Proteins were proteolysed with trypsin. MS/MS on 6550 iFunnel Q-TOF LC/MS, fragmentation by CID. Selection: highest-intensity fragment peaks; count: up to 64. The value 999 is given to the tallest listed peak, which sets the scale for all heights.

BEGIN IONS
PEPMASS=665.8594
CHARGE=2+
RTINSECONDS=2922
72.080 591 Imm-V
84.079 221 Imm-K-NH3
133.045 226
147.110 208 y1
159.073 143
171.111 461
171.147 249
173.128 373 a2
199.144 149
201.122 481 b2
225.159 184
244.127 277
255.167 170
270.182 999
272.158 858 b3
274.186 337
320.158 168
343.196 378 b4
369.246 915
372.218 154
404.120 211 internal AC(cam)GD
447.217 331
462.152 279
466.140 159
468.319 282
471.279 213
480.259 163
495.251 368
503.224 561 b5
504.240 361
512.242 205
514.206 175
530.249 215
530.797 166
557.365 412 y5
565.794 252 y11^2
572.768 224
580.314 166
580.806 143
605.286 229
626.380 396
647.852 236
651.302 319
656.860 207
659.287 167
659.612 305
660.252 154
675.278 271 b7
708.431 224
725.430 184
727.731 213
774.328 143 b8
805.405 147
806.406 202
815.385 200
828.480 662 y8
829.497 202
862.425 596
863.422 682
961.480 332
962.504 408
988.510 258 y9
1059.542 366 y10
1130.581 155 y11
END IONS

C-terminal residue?
Lysine, written K.

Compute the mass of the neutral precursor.
By the relation M = (m/z − 1.00728) × 2, M is 1329.704 Da.

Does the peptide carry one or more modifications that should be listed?
Yes. Modification(s): carbamidomethylation on C5.

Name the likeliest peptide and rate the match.
1. SLAAC(cam)GDVPVTIK, near certain

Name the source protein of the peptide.
3-phosphoshikimate 1-carboxyvinyltransferase (L484_025581, W9RXC5, Morus notabilis), residues 491 to 503.

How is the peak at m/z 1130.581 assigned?
m/z 1130.581 is labelled y11, which refers to the last 11 residues (AACGDVPVTIK), charge 1+.